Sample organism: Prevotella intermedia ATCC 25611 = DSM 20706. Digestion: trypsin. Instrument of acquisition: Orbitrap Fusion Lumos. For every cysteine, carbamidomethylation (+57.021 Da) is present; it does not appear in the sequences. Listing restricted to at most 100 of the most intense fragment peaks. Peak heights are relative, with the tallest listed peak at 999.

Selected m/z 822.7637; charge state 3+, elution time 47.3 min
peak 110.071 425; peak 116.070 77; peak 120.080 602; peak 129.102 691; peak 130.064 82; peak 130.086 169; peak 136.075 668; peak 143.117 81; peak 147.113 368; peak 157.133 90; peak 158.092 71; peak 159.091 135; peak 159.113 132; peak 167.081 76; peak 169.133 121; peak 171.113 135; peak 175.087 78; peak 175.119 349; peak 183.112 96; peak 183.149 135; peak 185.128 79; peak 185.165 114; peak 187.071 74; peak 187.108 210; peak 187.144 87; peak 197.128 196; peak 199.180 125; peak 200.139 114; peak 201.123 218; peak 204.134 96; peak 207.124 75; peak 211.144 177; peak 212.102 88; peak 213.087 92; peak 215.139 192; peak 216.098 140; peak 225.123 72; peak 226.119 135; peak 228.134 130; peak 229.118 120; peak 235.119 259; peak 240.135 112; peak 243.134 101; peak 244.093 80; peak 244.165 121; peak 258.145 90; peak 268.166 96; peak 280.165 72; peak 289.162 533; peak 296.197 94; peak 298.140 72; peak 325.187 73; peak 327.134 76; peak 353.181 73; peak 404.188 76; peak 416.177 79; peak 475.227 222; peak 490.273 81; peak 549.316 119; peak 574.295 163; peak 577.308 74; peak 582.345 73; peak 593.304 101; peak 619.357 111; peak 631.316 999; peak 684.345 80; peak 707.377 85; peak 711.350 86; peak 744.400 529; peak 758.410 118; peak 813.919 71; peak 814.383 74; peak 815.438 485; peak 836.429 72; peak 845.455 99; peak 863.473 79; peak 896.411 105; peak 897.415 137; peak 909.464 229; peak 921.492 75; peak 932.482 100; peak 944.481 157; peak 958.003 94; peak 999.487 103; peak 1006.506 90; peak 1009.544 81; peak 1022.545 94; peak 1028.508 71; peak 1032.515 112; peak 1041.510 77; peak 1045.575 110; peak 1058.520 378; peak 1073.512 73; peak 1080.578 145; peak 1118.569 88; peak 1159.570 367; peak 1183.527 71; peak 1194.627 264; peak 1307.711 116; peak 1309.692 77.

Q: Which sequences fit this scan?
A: SVVPHVGVSFANLTNEAIGVADNR, almost certain, 99%

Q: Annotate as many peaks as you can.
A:
- imm. H, 110.071
- imm. F, 120.080
- int IG-28, 143.117
- int AI-28, 157.133
- y1-17, 158.092
- a2, 159.113
- int VP-28, 169.133
- int IG, 171.113
- y1, 175.119
- int AI, 185.128
- int AD, 187.071
- b2, 187.108
- int LT-28, 187.144
- int VP, 197.128
- int NL-28, 200.139
- int PH-28, 207.124
- int LT, 215.139
- int TN, 216.098
- int NL, 228.134
- int PH, 235.119
- int NE, 244.093
- b3-18, 268.166
- y2, 289.162
- int VVP, 296.197
- y3, 404.188
- int TNEA, 416.177
- y4, 475.227
- y5, 574.295
- int PHVGVS, 577.308
- b6, 619.357
- y6, 631.316
- y7, 744.400
- y8, 815.438
- y9, 944.481
- b10, 1009.544
- y10, 1058.520
- b11, 1080.578
- y11, 1159.570
- b12, 1194.627
- b13, 1307.711

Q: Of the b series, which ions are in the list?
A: b2, b6, b10, b11, b12 and b13.

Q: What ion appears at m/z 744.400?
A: m/z 744.400, ion y7, the last 7 residues (IGVADNR), charge 1+.

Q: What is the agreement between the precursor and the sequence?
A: The error is +1.2 ppm relative to the theoretical m/z of 822.7627.